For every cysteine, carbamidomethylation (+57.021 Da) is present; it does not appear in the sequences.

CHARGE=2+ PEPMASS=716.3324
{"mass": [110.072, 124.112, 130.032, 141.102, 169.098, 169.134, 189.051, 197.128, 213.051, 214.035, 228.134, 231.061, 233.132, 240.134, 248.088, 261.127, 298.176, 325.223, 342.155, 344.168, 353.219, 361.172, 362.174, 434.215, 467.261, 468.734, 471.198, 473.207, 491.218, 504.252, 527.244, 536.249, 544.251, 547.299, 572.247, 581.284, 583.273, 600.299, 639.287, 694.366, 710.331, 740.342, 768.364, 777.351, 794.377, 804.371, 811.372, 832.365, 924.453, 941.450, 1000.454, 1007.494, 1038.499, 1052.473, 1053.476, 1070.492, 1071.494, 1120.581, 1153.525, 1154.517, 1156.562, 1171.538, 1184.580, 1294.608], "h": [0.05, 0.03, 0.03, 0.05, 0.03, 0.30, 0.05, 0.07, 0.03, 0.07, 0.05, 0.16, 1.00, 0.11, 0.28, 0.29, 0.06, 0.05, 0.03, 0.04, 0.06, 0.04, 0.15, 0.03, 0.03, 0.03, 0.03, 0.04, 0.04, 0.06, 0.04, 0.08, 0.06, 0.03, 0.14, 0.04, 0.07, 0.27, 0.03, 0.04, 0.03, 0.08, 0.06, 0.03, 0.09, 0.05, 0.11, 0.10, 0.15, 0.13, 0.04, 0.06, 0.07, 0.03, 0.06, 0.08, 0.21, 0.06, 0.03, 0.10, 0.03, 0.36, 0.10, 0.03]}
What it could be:
#1 M[Oxidation]ITEFGHPAAIND (0.99)
Modified residues: oxidation on M1
Elemental formula: C62H94N16O21S
Monoisotopic mass: 1430.6500 Da
Precursor error: +0.2 ppm
Bonds covered: 8 of 12
Taxon: Homo sapiens
Residues the ladder does not order: M1-I2, G6-H7, P8-A9, N12-D13
Assigned peaks: a2 (233.132); y11 (1171.538); b2 (261.127); y2 (248.088); y6 (600.299); b10 (1071.494); y2-NH3 (231.061); b3 (362.174); y9 (941.450); internal PAA (240.134); y11-NH3 (1154.517); b11 (1184.580); b7 (832.365); y8 (794.377); y10 (1070.492); b10++ (536.249); y6-NH3 (583.273); b2-CH4SO (197.128); b11-CH4SO (1120.581); internal PAAI (353.219); b10-CH4SO (1007.494); b3-CH4SO (298.176); b10-H2O (1053.476); b7-CH4SO (768.364); a7 (804.371); internal PA-CO (141.102); Imm-H (110.072); internal IN (228.134); y3 (361.172); b3-H2O (344.168); b4 (491.218); b4-H2O (473.207); b10-H2O++ (527.244); b9 (1000.454); y10-H2O (1052.473); internal PAAIN (467.261); internal EFGH (471.198); y8-NH3 (777.351); internal FGH (342.155); internal PA (169.098); y11-H2O (1153.525)

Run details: Organism: Homo sapiens. Tandem mass spectra were obtained by HCD.